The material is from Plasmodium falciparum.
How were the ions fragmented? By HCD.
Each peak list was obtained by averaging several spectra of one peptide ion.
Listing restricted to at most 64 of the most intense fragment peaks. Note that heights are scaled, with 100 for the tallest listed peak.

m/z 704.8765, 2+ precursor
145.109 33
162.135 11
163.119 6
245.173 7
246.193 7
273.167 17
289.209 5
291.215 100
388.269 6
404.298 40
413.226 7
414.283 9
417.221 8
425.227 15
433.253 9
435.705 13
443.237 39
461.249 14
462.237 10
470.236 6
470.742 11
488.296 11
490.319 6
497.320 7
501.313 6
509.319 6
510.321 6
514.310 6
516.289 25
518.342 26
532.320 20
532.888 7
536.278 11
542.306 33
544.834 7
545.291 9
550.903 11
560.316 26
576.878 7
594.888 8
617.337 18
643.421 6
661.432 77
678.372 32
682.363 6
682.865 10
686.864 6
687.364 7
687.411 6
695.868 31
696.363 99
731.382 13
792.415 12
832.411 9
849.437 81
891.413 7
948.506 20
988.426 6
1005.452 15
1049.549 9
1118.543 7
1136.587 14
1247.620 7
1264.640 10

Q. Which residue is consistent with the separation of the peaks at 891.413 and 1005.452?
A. The residue mass of asparagine (N) is 114.043, which matches the gap of 114.039.

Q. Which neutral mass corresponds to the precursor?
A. 1407.738 Da, which is the difference m/z − 1.00728 multiplied by 2.

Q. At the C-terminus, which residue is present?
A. Lysine, i.e. K.

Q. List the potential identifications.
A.
* (+144.10)-QSTVGNC(+57.02)NIK(+144.10): 0.99

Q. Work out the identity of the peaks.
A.
145.11	whole tag
245.17	a1
273.17	b1
291.22	y1
404.30	y2
433.25	a3
443.24	b3-H2O
461.25	b3
501.31	y3-NH3
518.34	y3
532.32	a4
542.31	b4-H2O
560.32	b4
617.34	b5
678.37	y4
695.87	parent-H2O^2
696.36	parent-NH3^2
731.38	b6
792.42	y5
832.41	y6-NH3
849.44	y6
891.41	b7
948.51	y7
988.43	b8-NH3
1005.45	b8
1049.55	y8
1118.54	b9
1136.59	y9

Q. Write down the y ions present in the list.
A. y1, y2, y3, y4, y5, y6, y7, y8 and y9.

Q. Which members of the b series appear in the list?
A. b1, b3, b4, b5, b6, b7, b8 and b9.